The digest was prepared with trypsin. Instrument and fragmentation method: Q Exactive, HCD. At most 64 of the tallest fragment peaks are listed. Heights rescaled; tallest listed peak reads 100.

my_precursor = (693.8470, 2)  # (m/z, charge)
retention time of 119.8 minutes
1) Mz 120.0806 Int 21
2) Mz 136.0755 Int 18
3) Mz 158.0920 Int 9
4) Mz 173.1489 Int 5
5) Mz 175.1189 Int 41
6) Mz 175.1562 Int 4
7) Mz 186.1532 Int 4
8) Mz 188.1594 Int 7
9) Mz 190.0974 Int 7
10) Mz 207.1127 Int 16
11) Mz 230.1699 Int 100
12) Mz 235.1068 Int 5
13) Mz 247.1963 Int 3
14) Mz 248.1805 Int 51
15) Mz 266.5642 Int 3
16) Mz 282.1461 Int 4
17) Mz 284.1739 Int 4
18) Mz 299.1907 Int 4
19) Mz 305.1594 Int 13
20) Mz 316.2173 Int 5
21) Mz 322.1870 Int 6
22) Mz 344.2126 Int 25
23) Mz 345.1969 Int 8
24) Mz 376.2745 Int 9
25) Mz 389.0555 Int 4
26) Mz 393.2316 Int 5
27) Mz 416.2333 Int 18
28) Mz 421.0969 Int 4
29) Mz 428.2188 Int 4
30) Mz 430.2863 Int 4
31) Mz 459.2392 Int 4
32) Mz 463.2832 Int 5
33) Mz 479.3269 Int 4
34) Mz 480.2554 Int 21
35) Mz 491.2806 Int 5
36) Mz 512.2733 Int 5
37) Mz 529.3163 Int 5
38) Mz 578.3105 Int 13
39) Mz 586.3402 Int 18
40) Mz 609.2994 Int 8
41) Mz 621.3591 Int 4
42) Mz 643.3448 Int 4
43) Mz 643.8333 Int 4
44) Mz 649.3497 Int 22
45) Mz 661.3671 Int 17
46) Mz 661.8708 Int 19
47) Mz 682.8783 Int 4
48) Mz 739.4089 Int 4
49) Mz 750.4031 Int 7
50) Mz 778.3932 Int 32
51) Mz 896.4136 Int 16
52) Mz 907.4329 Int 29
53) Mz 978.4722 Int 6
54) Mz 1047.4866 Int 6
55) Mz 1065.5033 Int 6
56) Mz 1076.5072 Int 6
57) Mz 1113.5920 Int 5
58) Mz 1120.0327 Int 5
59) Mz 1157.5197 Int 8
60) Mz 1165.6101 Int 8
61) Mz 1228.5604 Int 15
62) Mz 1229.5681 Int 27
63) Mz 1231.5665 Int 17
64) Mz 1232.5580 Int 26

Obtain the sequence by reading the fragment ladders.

The precursor ion at m/z 693.8470 carries charge 2+, so its neutral mass is 1385.679 Da.

The y ladder begins at 19.018 (water plus a proton) and is read from the C-terminus:
y1 175.1189: +156.1011 = R
y2 322.1870: +147.0681 = F
y4 480.2554: +158.0684 = maybe A + S, or G + T; order not shown
y5 609.2994: +129.0440 = E
y(n) 896.4136: +287.1142 = maybe T + W; order not shown
MH+ - last y ion: 490.27 = maybe F + N, after taking off the terminal +229.16; order not shown

The b series is read from the N-terminus and starts from a proton (1.007):
b1 344.2126: +343.2053 = N with the terminal +229.16
b2 491.2806: +147.0680 = F
b3 578.3105: +87.0299 = S
b4 649.3497: +71.0392 = A
b5 778.3932: +129.0435 = E
b6 907.4329: +129.0397 = E
b7 978.4722: +71.0393 = A
b8 1065.5033: +87.0311 = S
Step from the final b ion to the whole peptide (MH+ - H2O): 303.17 = maybe F + R; order not shown

Peptide match (tmt)-NFSAEEASFR; calc. mass 1385.678 Da.

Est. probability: 99%
Fragment annotation:
mz,ion
230.1699,tag ion
175.1189,y1
778.3932,b5
907.4329,b6
344.2126,b1
649.3497,b4
120.0806,immonium F
480.2554,y4
896.4136,y8
305.1594,y2-NH3
578.3105,b3
158.0920,y1-NH3
609.2994,y5
1047.4866,b8-H2O
978.4722,b7
322.1870,y2
1065.5033,b8
463.2832,a2
316.2173,a1
491.2806,b2
621.3591,a4